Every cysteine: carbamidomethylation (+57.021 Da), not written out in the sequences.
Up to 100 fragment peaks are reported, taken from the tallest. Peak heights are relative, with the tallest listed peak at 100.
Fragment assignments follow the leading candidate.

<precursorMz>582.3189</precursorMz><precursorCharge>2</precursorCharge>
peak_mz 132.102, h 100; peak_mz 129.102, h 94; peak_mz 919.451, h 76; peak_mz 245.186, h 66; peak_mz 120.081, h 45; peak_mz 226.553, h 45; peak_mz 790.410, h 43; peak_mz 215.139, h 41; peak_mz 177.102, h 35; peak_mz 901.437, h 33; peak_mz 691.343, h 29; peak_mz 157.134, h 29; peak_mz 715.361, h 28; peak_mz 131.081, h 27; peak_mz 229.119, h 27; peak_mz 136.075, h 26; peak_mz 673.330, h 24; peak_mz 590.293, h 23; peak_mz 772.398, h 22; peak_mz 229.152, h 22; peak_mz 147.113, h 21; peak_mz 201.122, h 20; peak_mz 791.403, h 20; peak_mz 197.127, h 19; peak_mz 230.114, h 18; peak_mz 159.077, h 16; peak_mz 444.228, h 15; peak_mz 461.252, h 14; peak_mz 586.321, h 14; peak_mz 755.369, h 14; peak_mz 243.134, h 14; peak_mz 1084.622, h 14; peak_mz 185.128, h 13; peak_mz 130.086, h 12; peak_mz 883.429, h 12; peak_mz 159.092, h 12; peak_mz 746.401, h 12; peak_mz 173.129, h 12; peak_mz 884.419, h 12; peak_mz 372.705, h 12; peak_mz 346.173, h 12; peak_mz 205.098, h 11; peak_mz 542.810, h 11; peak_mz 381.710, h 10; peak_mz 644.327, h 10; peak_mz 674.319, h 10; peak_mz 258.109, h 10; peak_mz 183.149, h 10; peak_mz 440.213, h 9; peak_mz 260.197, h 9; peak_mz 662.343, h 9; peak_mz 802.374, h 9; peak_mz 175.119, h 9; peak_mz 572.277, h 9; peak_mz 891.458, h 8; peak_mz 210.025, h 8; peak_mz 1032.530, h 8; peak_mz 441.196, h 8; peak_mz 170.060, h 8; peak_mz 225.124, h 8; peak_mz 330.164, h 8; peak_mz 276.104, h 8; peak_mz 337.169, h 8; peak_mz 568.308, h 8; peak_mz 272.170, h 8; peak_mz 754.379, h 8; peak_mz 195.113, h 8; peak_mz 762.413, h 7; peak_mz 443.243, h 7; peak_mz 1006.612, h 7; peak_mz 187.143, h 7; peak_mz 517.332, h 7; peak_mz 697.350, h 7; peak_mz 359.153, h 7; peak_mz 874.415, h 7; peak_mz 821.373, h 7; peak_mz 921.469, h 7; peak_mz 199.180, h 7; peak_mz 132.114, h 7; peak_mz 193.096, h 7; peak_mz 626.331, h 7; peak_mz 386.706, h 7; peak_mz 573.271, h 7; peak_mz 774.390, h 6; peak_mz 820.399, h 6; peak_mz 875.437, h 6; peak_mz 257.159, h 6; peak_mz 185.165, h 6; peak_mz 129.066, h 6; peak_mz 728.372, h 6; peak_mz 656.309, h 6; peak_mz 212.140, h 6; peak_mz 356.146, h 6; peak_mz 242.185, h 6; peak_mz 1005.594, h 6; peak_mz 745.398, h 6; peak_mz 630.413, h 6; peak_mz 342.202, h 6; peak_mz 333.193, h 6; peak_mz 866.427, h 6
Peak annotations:
y1+: 132.102
y2+: 245.186
b2+: 205.098
b3+: 333.193
b4+: 461.252
b5+: 590.293
b6+: 691.343
b6++: 346.173
b7+: 790.410
b8+: 919.451
b9+: 1032.530
b4-H2O+: 443.243
b4-NH3+: 444.228
b5-H2O+: 572.277
b5-NH3+: 573.271
b6-H2O+: 673.330
b6-NH3+: 674.319
b6-H2O++: 337.169
b7-H2O+: 772.398
b7-H2O++: 386.706
b8-H2O+: 901.437
a2+: 177.102
a7+: 762.413
a8+: 891.458
int(ETV): 330.164
int(VEI): 342.202
immonium F: 120.081
Sequences that fit:
1. GFKQETVEIL (99%)
Calculated monoisotopic mass: 1162.6234 Da
Matched intensity: 40%
Bond coverage: 8 of 9
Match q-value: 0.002
Protein match: Ornithine carbamoyltransferase (argF, A0ABX5QQI8)
Residues: 109-118
Organism: Fervidobacterium changbaicum
Measured neutral mass: 1162.623 Da
Cleavage: one end was not made by the enzyme

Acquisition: Biological source: Fervidobacterium changbaicum. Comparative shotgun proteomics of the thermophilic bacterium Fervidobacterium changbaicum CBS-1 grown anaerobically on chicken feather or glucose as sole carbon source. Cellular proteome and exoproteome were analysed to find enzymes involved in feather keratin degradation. Conditions of this sample: strain: CBS-1; genome: CP026721. Digestion protease: trypsin. The instrument used was Orbitrap Exploris 480.